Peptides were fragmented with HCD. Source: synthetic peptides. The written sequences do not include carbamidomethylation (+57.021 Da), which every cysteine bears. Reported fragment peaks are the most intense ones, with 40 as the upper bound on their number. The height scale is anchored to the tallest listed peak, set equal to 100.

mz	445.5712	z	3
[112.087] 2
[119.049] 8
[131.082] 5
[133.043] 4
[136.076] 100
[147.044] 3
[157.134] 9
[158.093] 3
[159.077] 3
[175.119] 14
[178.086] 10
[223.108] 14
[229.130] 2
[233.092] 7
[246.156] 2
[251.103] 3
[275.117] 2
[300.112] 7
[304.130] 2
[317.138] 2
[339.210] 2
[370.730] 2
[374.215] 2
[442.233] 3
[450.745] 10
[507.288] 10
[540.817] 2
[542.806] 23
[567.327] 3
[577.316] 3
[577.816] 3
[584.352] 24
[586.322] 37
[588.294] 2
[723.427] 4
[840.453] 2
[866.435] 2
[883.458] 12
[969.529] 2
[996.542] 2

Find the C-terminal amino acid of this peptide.
Arginine [R].

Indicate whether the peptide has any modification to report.
No, none to report.

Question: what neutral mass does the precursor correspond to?
1333.692 Da, found by subtracting 1.00728 from the m/z and multiplying the difference by 3.

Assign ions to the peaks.
mz,ion
175.12,y1+ +R
246.16,y2+ +A
374.22,y3+ +Q
584.35,y5+ +PL
370.73,y6++ +R
450.75,y7++ +C
507.29,y8++ +I
542.81,y9++ +A
586.32,y10++ +S
251.10,b2+ +YS
158.09,y1-NH3+
229.13,y2-NH3+
567.33,y5-NH3+
723.43,y6-NH3+
883.46,y7-NH3+
442.23,y7-NH3++
996.54,y8-NH3+
577.32,y10-H2O++
233.09,b2-H2O+
304.13,b3-H2O+
223.11,a2+
131.08,SA-CO internal
159.08,SA internal
317.14,CR internal
112.09,Imm-R-NH3
133.04,Imm-C(cam)
136.08,Imm-Y
577.82,y10-H2O++ iso1

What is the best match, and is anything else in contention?
YSAICRPLQAR 99%

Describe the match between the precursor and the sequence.
Error in ppm: -0.5 (calculated m/z 445.5714).

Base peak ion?
Ion: Imm-Y. m/z: 136.076. Corresponds to the immonium ion of tyrosine.

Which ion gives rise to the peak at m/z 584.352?
m/z: 584.352 | Ion: y5+ | Description: the last 5 residues (PLQAR), charge 1+

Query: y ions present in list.
y1, y2, y3, y5, y6, y7, y8, y9 and y10.